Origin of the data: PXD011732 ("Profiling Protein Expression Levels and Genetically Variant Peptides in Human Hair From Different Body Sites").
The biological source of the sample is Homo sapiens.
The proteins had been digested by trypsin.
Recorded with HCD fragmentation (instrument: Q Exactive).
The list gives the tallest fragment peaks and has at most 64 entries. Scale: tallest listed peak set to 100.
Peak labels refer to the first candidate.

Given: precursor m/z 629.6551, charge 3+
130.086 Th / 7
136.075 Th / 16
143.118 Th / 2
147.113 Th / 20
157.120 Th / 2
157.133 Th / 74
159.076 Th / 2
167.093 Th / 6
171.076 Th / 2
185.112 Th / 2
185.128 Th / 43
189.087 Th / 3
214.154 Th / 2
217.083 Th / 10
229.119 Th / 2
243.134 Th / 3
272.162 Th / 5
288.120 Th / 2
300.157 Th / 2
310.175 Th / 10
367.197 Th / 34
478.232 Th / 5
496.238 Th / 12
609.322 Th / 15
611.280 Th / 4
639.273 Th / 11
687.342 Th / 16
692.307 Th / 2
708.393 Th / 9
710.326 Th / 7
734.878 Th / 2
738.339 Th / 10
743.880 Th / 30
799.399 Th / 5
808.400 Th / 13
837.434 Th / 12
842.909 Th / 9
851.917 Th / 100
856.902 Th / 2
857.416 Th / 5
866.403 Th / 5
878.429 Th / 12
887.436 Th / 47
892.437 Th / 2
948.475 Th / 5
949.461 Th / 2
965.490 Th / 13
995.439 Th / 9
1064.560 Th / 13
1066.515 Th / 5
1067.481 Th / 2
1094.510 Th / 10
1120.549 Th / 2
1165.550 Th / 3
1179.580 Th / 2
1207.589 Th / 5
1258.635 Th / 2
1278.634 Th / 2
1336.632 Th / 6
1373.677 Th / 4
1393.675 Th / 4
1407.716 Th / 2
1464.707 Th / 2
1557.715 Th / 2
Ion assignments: y1-NH3 = 130.086; imm. Y = 136.075; y1 = 147.113; a2 = 157.133; int AS = 159.076; b2 = 185.128; int SE-CO = 189.087; int SE = 217.083; int LD = 229.119; int EL = 243.134; b3 = 272.162; int ASE = 288.120; int LEG = 300.157; y2 = 310.175; y3 = 367.197; y4-H2O = 478.232; y4 = 496.238; y5 = 609.322; y11++ = 687.342; y6 = 708.393; y12-H2O++ = 734.878; y12++ = 743.880; y13-H2O++ = 799.399; y13++ = 808.400; y7 = 837.434; y14-H2O++ = 842.909; y14++ = 851.917; y15-H2O++ = 878.429; y15++ = 887.436; y8-NH3 = 948.475; y8 = 965.490; y9 = 1064.560; y10 = 1258.635; b11 = 1278.634; y11 = 1373.677
Interpretation: LASELDH[Carbamidomethyl]VQEVLEGYK, 85%
Precursor mass error: +0.7 ppm
Cleavages seen: 15 of 15
Observed mass: 1885.943 Da
Order not fixed by the main ion series: none